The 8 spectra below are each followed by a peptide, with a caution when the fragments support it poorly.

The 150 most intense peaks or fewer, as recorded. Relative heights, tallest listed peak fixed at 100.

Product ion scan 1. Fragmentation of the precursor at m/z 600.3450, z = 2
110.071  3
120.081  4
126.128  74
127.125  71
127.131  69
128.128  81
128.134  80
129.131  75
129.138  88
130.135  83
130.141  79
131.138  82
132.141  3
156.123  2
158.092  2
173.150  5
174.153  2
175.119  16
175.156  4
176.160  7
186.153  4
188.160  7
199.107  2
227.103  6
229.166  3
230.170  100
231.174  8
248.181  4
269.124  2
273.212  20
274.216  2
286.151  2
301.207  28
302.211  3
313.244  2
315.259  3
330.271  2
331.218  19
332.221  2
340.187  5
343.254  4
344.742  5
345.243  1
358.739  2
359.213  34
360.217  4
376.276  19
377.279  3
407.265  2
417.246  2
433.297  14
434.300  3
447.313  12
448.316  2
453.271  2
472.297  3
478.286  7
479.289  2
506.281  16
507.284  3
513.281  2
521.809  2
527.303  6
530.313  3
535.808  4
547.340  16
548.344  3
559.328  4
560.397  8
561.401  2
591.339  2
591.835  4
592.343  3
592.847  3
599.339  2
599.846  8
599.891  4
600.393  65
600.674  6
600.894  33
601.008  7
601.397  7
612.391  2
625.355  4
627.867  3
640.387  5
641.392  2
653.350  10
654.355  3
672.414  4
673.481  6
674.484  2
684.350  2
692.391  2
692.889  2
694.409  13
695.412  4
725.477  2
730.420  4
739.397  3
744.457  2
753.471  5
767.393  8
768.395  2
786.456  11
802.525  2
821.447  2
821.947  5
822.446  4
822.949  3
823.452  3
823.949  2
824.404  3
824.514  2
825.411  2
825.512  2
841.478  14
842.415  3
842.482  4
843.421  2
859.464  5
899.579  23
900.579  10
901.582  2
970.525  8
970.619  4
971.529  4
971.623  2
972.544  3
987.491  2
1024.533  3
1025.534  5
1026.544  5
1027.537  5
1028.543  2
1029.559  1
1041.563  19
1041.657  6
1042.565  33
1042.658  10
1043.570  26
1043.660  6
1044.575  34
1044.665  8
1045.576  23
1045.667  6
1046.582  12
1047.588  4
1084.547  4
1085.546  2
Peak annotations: none
Ranking: unknown

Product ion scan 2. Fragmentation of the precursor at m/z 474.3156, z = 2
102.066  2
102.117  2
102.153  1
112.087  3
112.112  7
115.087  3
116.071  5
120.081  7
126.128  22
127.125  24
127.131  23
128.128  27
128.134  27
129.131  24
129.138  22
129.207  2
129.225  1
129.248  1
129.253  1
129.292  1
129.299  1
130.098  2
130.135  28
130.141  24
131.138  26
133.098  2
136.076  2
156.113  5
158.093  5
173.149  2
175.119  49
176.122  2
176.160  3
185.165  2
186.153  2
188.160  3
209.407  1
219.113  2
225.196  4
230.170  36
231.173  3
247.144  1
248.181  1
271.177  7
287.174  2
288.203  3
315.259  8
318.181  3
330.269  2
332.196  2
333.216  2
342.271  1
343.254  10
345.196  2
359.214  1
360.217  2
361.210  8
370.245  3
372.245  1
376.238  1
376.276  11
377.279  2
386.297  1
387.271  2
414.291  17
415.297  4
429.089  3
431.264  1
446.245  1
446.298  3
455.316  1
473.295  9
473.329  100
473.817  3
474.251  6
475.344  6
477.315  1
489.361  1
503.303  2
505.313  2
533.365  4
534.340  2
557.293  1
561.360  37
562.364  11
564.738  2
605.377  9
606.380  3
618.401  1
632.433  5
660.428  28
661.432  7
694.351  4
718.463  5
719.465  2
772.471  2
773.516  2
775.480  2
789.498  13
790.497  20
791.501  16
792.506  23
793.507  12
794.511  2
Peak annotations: none
Ranking: no reliable match

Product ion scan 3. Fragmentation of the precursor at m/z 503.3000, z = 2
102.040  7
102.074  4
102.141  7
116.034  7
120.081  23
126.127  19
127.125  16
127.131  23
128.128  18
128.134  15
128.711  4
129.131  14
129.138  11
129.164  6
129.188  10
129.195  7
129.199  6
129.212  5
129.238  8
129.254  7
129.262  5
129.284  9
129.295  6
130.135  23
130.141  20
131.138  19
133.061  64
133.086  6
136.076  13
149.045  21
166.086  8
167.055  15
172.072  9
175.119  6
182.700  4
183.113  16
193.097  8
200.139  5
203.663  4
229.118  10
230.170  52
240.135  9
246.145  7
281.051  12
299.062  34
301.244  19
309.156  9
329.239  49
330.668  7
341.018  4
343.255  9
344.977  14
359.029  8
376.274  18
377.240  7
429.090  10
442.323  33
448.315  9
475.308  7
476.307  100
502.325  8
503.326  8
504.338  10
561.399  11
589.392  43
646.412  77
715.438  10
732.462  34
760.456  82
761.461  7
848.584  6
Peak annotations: none
Ranking: unidentified

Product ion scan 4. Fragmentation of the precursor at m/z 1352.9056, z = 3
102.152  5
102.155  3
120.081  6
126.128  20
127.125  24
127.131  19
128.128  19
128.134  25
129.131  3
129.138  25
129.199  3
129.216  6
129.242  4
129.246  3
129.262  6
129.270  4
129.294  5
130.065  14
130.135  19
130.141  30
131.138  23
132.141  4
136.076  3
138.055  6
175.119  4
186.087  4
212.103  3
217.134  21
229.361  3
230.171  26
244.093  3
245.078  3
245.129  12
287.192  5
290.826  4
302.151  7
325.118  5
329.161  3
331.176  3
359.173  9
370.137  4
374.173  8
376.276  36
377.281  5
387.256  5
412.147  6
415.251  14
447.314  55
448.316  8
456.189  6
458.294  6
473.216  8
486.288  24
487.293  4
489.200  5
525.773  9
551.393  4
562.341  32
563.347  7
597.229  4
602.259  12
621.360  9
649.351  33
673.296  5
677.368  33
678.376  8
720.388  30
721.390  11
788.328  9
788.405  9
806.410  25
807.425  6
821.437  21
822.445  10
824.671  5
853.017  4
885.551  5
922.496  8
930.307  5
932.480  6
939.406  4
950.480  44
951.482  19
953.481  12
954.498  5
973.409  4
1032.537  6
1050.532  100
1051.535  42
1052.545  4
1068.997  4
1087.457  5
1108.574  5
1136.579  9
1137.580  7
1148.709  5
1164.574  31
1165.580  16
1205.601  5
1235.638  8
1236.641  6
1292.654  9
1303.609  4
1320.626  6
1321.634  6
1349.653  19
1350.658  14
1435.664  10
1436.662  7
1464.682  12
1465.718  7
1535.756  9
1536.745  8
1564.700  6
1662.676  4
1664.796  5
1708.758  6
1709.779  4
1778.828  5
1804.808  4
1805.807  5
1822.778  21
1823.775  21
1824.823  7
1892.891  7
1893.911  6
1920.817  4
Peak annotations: none
Ranking: not identified

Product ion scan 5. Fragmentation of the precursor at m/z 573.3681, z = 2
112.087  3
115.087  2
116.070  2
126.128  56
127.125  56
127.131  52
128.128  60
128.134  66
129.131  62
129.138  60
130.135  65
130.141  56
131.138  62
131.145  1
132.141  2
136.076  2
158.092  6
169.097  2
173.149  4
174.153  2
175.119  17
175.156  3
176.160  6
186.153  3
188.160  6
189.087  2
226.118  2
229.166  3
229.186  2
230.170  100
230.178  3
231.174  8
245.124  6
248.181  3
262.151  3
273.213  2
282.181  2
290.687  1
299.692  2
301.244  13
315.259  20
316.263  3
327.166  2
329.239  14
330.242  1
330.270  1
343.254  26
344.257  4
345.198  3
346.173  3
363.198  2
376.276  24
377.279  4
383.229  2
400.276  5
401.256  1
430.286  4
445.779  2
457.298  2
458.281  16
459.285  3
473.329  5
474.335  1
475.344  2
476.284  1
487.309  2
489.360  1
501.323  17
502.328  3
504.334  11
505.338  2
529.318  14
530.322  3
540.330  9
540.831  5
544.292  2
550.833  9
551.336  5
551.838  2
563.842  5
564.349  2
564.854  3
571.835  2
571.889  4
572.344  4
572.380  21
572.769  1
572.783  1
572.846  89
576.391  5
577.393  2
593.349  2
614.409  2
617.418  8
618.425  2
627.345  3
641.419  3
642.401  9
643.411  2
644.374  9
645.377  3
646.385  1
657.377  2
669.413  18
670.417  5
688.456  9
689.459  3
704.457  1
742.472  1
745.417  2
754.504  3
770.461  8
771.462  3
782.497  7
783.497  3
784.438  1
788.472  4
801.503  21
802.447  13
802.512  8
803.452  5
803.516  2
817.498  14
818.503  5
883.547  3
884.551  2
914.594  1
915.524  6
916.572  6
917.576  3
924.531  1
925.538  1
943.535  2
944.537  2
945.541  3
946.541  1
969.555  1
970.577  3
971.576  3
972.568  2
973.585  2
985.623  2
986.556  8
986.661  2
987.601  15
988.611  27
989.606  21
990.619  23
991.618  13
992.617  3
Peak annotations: none
Ranking: unknown

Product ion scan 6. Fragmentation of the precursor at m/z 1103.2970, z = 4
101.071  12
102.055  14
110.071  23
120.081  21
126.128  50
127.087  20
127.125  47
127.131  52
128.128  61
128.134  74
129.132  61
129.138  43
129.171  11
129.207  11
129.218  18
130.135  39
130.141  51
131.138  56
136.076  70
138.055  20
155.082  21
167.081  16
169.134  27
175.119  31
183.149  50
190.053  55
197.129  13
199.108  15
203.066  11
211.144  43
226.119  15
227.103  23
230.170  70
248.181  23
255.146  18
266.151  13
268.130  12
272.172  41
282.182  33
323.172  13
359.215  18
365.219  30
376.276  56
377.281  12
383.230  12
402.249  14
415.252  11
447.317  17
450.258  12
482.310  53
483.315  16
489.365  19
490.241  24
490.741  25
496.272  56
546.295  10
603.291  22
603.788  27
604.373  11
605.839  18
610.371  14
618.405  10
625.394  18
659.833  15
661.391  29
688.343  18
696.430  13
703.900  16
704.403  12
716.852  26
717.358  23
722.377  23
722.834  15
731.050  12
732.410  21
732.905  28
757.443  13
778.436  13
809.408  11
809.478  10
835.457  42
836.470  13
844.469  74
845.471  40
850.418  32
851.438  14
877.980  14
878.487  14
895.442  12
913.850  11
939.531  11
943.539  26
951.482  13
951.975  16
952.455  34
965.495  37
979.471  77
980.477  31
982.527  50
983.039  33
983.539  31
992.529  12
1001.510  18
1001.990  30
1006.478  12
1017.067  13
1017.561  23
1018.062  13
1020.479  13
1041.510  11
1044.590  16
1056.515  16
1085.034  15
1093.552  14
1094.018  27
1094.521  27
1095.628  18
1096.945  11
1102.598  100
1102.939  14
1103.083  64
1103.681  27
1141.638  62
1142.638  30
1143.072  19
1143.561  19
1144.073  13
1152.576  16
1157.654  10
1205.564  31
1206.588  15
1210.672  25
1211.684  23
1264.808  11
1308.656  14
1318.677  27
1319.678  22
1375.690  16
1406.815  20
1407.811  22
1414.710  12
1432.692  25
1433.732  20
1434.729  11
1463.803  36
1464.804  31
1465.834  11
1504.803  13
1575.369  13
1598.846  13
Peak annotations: none
Ranking: no peptide assigned

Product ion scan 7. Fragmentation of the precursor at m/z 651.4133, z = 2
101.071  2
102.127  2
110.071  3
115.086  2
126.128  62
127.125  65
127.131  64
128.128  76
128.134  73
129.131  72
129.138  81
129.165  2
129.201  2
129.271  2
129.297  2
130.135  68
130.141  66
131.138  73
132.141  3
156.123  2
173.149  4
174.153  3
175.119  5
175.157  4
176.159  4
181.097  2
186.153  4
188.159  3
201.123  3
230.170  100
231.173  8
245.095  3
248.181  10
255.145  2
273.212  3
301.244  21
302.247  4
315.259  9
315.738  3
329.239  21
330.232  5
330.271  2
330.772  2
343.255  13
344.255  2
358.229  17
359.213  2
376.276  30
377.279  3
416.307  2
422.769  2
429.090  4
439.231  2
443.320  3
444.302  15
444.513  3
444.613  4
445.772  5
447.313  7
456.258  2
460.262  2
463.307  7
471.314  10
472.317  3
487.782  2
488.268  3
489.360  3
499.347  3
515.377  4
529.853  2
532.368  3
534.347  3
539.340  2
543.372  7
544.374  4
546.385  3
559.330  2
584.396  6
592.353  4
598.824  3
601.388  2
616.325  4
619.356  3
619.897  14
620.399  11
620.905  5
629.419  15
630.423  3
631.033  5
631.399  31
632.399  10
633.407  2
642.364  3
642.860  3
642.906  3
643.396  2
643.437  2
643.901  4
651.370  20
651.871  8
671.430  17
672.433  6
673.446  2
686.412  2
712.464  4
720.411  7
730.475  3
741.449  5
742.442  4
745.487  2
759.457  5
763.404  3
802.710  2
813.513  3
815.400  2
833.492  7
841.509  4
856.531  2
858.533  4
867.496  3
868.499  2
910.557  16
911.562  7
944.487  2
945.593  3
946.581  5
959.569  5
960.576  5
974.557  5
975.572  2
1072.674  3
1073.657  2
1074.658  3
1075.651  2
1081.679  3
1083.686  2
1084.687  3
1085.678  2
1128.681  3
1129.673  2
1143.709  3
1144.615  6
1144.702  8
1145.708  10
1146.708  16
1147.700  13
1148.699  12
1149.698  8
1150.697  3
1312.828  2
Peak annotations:
101.071,immonium Q
126.128,reporter
127.125,reporter
127.131,reporter
128.128,reporter
128.134,reporter
129.131,reporter
129.138,reporter
130.135,reporter
130.141,reporter
131.138,reporter
132.141,reporter iso1
230.170,tag ion
231.173,tag ion iso1
315.259,a1
343.255,b1
344.255,b1 iso1
376.276,y1
377.279,y1 iso1
416.307,a2
444.302,b2
447.313,y2
515.377,a3
534.347,y3
543.372,b3
544.374,b3 iso1
631.399,y4
632.399,y4 iso1
633.407,y4 iso2
642.906,precursor-NH3^2
643.437,a4
671.430,b4
672.433,b4 iso1
741.449,y5-H2O
759.457,y5
858.533,y6
959.569,y7
960.576,y7 iso1
Ranking: {"[TMT6plex]-LTVQPSAK[TMT6plex]": "fairly confident, 95%"}

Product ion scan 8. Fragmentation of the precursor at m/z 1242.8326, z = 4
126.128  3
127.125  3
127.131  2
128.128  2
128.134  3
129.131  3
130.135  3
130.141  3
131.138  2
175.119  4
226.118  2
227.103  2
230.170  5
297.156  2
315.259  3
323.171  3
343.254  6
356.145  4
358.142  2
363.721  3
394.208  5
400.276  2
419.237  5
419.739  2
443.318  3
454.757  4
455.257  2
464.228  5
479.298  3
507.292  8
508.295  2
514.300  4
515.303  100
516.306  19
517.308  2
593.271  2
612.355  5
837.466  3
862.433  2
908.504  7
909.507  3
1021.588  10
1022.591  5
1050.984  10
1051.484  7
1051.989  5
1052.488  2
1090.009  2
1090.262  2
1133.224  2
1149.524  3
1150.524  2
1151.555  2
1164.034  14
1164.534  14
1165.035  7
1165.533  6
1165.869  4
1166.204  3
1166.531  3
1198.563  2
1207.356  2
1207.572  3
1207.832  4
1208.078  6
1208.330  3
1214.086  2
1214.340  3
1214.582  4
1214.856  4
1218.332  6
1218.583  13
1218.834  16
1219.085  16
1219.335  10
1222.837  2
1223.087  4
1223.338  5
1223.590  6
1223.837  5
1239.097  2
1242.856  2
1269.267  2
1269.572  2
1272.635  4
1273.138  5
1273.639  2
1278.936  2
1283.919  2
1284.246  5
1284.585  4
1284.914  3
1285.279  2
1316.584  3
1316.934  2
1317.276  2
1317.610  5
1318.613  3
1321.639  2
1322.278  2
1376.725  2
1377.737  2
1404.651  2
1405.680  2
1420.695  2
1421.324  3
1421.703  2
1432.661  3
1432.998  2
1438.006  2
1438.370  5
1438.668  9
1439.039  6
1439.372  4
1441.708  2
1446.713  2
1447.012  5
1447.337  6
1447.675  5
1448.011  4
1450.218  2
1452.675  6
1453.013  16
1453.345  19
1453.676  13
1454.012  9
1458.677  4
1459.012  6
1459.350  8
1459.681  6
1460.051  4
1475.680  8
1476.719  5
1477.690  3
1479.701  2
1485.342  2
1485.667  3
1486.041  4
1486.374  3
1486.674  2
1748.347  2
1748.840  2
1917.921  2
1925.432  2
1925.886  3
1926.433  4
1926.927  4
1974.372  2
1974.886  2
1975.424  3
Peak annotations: none
Ranking: unassigned

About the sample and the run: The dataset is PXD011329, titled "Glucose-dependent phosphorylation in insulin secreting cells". Sample source (organism): Rattus norvegicus. The proteins underwent trypsin digestion. Data were collected on LTQ Orbitrap Elite.